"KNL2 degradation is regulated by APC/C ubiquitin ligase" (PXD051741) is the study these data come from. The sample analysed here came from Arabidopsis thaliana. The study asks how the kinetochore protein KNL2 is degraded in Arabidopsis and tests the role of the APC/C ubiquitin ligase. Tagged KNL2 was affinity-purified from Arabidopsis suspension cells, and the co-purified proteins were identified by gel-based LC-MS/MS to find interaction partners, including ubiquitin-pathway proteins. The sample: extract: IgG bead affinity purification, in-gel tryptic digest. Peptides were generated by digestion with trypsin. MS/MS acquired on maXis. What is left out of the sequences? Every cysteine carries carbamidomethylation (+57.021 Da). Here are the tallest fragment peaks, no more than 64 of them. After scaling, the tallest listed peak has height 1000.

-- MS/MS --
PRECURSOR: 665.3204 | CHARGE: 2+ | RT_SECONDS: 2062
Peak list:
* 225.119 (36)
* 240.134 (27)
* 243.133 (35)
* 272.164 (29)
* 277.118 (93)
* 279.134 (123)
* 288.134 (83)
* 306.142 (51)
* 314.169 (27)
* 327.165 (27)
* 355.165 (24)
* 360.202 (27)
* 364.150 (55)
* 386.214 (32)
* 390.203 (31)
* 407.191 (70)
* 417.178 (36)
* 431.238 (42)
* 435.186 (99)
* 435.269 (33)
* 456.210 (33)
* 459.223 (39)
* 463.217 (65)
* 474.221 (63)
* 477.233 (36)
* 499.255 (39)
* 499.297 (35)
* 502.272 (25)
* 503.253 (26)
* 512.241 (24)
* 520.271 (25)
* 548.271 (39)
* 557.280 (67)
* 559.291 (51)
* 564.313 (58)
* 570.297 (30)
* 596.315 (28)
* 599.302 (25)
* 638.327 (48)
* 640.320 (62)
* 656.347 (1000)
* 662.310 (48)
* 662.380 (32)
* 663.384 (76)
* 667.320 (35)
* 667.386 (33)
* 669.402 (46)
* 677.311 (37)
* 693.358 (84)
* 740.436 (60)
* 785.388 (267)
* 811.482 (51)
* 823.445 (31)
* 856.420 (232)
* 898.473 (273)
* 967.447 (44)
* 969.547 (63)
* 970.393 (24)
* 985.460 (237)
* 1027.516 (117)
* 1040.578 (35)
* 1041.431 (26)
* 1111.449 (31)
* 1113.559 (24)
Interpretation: TDKEYEEFLR - 0.99
Error: +1.1 ppm; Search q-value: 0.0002; Observed mass: 1328.626 Da
Fragment assignments: {"435.269": "y3 +FLR", "564.313": "y4 +E", "693.358": "y5 +E", "856.420": "y6 +Y", "985.460": "y7 +E", "1113.559": "y8 +K", "557.280": "y8^2", "474.221": "b4", "967.447": "y7-H2O", "548.271": "y8-H2O^2", "327.165": "b3-H2O", "456.210": "b4-H2O", "390.203": "int EFL"}